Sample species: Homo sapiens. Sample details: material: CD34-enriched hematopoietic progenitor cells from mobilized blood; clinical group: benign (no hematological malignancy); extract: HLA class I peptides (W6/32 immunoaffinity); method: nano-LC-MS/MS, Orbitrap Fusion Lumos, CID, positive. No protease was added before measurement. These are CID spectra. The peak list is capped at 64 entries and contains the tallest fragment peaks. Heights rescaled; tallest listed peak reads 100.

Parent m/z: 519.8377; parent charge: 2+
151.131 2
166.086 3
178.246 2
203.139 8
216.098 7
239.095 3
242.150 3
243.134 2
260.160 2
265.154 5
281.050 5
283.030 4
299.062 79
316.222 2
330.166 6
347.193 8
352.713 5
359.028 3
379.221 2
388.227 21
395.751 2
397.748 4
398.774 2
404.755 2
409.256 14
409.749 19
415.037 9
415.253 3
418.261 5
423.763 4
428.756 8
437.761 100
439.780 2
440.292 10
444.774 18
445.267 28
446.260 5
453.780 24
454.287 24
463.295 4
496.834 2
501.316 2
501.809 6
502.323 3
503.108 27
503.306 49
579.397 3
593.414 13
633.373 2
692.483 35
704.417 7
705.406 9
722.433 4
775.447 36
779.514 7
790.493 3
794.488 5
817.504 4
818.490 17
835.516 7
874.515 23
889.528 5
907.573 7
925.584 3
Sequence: IPRLIVSQL [firm, 99%]
Modifications: none
Formula: C48H87N13O12
Calculated monoisotopic mass: 1037.6597 Da
Mass error: +1.1 ppm
Share of listed intensity explained: 16%
Source protein: Fanconi anemia group D2 protein (FANCD2, Q9BXW9)
Location: 172-180
Organism: Homo sapiens
Ion assignments: 242.150 = y2-H2O | 243.134 = y2-NH3 | 260.160 = y2 | 330.166 = y3-NH3 | 347.193 = y3 | 446.260 = y4 | 454.287 = b8^2 | 463.295 = y8^2 | 593.414 = b5 | 692.483 = b6 | 779.514 = b7 | 907.573 = b8 | 925.584 = y8